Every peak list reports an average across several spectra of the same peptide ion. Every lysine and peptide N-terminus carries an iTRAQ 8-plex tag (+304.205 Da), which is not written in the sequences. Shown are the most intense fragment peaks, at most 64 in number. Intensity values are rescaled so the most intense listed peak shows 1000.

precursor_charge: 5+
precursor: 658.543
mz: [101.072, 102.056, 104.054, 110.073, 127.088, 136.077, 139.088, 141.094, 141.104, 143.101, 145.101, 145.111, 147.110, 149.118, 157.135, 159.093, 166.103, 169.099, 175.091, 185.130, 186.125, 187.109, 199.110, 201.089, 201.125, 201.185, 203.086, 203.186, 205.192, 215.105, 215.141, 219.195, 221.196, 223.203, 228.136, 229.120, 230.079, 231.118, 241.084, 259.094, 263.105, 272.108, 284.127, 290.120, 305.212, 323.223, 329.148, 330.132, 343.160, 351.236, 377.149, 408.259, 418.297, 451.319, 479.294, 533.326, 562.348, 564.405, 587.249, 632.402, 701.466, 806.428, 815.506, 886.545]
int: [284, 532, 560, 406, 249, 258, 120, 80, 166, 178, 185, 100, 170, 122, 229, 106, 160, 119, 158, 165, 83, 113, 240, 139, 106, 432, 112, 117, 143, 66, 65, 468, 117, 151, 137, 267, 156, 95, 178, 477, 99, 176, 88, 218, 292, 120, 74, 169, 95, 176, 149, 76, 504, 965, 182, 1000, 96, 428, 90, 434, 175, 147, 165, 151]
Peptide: LDVQFDNVEEAIAMSAMYAANHLK
Assignment confidence: 0.90
Molecular formula: C131[13C]14H230N36[15N]2O44S2; Monoisotopic mass: 3287.6780 Da; Source protein: Pyruvate kinase II (pykA, P21599)
Ions assigned:
| m/z | ion |
|---|---|
| 533.33 | b2 |
| 451.32 | y1 |
| 104.05 | M immonium |
| 102.06 | E immonium |
| 418.30 | b1 |
| 632.40 | b3 |
| 564.41 | y2 |
| 110.07 | H immonium |
| 305.21 | tag ion |
| 101.07 | Q immonium |
| 136.08 | Y immonium |
| 290.12 | int AMS |
| 479.29 | y6 2+ |
| 272.11 | int AMS-H2O |
| 351.24 | y3 2+ |
| 701.47 | y3 |
| 330.13 | int EEA |
| 815.51 | y4 |
| 886.55 | y5 |
| 377.15 | int FDN |
| 806.43 | y12 2+ |
| 343.16 | int DVQ |
| 408.26 | y4 2+ |
| 329.15 | int DNV |

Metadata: The specimen is from Escherichia coli. Fragmentation technique: HCD.